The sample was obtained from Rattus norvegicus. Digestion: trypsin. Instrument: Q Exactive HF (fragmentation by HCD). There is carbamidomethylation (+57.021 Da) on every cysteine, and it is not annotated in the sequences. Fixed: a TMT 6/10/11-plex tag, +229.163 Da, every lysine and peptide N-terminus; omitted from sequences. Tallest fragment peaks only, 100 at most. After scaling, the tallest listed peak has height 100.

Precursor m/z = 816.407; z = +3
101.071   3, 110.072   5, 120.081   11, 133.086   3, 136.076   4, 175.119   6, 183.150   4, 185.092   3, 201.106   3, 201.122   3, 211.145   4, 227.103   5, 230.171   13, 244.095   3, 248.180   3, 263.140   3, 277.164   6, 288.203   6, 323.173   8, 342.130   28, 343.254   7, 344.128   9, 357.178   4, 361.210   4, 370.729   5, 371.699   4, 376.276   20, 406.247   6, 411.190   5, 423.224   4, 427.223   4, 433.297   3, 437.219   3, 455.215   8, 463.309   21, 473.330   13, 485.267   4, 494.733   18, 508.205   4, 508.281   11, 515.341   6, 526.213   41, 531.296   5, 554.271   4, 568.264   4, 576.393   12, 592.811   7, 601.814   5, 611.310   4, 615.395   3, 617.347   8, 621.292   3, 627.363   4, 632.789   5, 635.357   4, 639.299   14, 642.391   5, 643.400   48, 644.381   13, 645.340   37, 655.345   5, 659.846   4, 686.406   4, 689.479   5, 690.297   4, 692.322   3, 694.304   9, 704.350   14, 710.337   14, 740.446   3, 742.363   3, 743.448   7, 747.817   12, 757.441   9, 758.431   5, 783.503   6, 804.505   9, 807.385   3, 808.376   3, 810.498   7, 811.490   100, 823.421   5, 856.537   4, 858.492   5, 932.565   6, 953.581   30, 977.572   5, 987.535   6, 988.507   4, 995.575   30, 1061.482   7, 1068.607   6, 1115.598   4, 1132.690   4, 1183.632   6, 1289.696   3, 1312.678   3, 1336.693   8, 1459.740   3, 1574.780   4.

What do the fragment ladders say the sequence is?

For precursor m/z 816.407 and charge 3+: neutral mass 2446.199 Da.

y ladder, read from the C-terminal end, beginning with water plus a proton (19.018):
y1 175.119: +156.101 = R
y2 288.203: +113.084 = L/I
y4 531.296: +243.093 = a gap, perhaps D + Q, or E + N, or G + W
y5 644.381: +113.085 = L/I
y6 743.448: +99.067 = V
y7 856.537: +113.089 = L/I
y8 953.581: +97.044 = P
y9 1068.607: +115.026 = D
y10 1183.632: +115.025 = D
y11 1312.678: +129.046 = E
y12 1459.740: +147.062 = F
y13 1574.780: +115.040 = D
MH+ exceeds the last y ion by 872.43, corresponding to a gap of unknown composition

b ladder, read from the N-terminal end, beginning with a proton (1.007):
b1 361.210: +360.203 = M with the terminal +229.16
b2 508.281: +147.071 = F
b3 645.340: +137.059 = H

Across the two ladders, b 645.340 to the complement of y 1574.780: 228.09 = a gap, perhaps D + L/I, or E + V, or M + P, or N + N

Result: MFH(228.09 Da)DFEDDPLVL(243.093 Da)LR, incomplete where a mass is shown. L = Leu or Ile.

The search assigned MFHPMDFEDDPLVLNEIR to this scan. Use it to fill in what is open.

The gap of 228.09 is PM, calculated 228.093.
The gap of 243.093 is NE, calculated 243.086.
The peptide's calculated mass is 2446.186 Da.

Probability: 99%
Ions assigned:
ion	m/z
y1	175.119
y2	288.203
y4	531.296
y5	644.381
y6	743.448
y7	856.537
y8	953.581
y9	1068.607
y10	1183.632
y11	1312.678
y12	1459.740
y13	1574.780
b1	361.210
b2	508.281
b3	645.340
b3++	323.173
b4++	371.699
b5++	437.219
b6++	494.733
b7++	568.264
b8++	632.789
b9++	690.297
b10++	747.817
a3	617.347
PMD internal	344.128
LNE internal	357.178
imm(H)	110.072
imm(F)	120.081
cleaved tag	230.171